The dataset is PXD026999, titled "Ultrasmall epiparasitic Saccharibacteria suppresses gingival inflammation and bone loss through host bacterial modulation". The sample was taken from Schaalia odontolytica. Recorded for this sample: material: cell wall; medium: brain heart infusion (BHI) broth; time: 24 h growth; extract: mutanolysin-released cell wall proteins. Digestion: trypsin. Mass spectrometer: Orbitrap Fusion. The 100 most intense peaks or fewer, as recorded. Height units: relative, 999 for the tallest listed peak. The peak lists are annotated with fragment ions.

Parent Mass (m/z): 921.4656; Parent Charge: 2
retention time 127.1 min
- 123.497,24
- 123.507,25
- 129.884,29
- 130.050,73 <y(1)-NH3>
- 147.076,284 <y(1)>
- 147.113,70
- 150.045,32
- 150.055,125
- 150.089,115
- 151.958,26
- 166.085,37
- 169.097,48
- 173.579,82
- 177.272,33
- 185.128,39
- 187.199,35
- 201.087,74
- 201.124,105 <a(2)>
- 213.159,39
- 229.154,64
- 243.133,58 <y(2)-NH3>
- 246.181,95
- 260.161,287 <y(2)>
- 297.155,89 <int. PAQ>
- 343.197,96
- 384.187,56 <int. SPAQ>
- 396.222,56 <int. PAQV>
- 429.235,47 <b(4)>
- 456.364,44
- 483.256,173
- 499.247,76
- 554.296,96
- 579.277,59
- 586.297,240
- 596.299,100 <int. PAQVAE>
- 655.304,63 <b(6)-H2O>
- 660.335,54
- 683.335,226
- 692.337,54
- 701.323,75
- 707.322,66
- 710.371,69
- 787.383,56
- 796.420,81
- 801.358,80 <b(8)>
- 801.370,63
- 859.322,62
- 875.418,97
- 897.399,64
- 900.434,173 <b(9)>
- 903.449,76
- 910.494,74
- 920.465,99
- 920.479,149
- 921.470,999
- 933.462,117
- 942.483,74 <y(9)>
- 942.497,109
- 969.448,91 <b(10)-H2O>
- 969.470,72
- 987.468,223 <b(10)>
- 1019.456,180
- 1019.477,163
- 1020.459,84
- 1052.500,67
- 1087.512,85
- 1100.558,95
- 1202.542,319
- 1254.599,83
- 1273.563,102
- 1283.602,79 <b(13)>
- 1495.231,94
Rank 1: EVSLDEAGVSPAQVAELQ
Match probability: 80%
Runners-up: anything else, probability 20%